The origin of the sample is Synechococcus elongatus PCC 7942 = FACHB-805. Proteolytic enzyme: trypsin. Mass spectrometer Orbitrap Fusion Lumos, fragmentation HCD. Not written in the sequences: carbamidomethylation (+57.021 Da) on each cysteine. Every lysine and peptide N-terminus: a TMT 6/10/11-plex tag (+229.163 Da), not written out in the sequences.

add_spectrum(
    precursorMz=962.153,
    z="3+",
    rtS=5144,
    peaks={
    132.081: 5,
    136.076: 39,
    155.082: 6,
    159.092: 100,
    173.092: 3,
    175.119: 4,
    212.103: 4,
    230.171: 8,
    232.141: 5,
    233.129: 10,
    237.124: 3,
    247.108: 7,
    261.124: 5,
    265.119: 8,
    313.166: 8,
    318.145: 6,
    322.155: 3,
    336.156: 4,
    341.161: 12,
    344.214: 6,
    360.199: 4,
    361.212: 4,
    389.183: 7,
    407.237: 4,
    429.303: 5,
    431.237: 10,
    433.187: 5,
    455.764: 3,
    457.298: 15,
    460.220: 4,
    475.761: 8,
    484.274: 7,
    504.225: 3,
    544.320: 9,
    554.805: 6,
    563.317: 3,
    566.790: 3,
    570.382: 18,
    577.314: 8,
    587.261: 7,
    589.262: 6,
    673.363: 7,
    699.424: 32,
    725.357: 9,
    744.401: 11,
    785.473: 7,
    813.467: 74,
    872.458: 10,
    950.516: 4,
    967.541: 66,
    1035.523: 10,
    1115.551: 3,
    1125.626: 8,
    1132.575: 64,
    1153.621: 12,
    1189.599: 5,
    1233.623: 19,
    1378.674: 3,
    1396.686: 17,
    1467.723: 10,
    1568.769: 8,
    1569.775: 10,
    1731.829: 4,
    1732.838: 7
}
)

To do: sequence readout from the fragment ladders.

The precursor m/z of 962.153 at charge 3+ translates to a neutral mass of 2883.437 Da.

y ions in order from the C-terminus, measured from water plus a proton (19.018):
y1 175.119: +156.101 = R
y2 232.141: +57.022 = G
y3 360.199: +128.058 = Q
y4 431.237: +71.038 = A
y5 544.320: +113.083 = L/I
y6 673.363: +129.043 = E
y7 744.401: +71.038 = A
y8 872.458: +128.057 = Q
y9 1035.523: +163.065 = Y
y10 1132.575: +97.052 = P
y11 1233.623: +101.048 = T
y12 1396.686: +163.063 = Y
y13 1467.723: +71.037 = A
y14 1568.769: +101.046 = T
y15 1731.829: +163.060 = Y
Between the last y ion and the whole peptide (MH+): 1152.62 = a gap that this step does not resolve

Start at 1.007 (a proton) and follow the b series from the N-terminus:
b1 344.214: +343.207 = N with the terminal +229.16
b2 457.298: +113.084 = L/I
b3 570.382: +113.084 = L/I
b4 699.424: +129.042 = E
b5 813.467: +114.043 = N
b7 967.541: +154.074 = a gap, perhaps G + P
b8 1153.621: +186.080 = W

These singly charged ions give only part of the sequence: NLLEN<154.074>WYTAYTPYQAELAQGR. Each L may be isoleucine.

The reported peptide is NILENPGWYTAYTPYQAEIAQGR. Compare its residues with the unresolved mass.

- PG: calculated 154.074, observed 154.074
Whole peptide: calculated 2883.439 Da, measured 2883.437.

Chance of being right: 99%
Interpreted peaks: Imm-W = 159.092 | b5 = 813.467 | b7 = 967.541 | y10 = 1132.575 | Imm-Y = 136.076 | b4 = 699.424 | y11 = 1233.623 | b3 = 570.382 | y12 = 1396.686 | b2 = 457.298 | b8 = 1153.621 | int. PGW = 341.161 | y7 = 744.401 | int. PY-CO = 233.129 | y13 = 1467.723 | y4 = 431.237 | y14 isotope = 1569.775 | y8 = 872.458 | y9 = 1035.523 | y5 = 544.320 | y13-H2O 2+ = 725.357 | y14 = 1568.769 | whole tag = 230.171 | int. YT = 265.119 | a8 = 1125.626 | int. PYQ = 389.183 | y15 isotope = 1732.838 | a5 = 785.473 | int. YT-H2O = 247.108 | y6 = 673.363 | b1 = 344.214 | int. PG = 155.082 | int. YTA-H2O = 318.145 | int. PYQAE = 589.262 | int. PY = 261.124 | a2 = 429.303 | y2 = 232.141 | y1 = 175.119 | y3 = 360.199 | y15 = 1731.829 | b7-NH3 = 950.516 | int. YTA = 336.156 | int. PYQA = 460.220 | int. NP = 212.103 | int. TA = 173.092 | int. YT-CO = 237.124 | y10-NH3 = 1115.551 | y12-H2O = 1378.674 | int. PGWY = 504.225 | y10 2+ = 566.790